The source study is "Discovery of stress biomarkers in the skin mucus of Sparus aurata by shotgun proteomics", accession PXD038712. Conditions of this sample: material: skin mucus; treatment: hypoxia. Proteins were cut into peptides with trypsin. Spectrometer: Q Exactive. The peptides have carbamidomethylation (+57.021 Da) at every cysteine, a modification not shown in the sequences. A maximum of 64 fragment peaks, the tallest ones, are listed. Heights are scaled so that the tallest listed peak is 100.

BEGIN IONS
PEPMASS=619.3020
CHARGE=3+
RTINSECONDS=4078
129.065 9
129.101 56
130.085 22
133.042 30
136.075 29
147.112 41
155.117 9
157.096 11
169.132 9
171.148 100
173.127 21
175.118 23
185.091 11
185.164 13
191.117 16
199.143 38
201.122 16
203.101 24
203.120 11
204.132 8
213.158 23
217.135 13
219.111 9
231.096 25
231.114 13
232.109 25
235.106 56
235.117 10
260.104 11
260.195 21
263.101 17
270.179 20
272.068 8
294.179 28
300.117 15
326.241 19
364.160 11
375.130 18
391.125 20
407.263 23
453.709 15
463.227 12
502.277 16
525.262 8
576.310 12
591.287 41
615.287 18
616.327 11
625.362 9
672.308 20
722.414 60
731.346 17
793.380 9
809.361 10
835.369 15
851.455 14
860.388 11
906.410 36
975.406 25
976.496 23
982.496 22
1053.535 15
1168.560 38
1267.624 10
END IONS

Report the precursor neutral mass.
Neutral mass = 3 × (m/z − 1.00728) = 1854.884 Da.

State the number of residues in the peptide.
Residues: 16.

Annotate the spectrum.
129.101 y1-H2O | 130.085 y1-NH3 | 133.042 C(cam) immonium | 147.112 y1 | 171.148 a2 | 199.143 b2 | 260.195 y2 | 364.160 int(EPH) | 375.130 int(CVD) | 391.125 int(TEC) | 463.227 int(PHEV) | 576.310 int(PHEVI) | 625.362 y5 | 722.414 y6 | 851.455 y7 | 982.496 y8 | 1053.535 y9 | 1168.560 y10 | 1267.624 y11

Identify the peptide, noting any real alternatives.
VVTECVDAMEPHEVIK
ID confidence: firm, 99%

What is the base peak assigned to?
The signal at m/z 171.148 is annotated a2: the first 2 residues (VV), charge 1+, minus CO.

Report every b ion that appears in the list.
b2.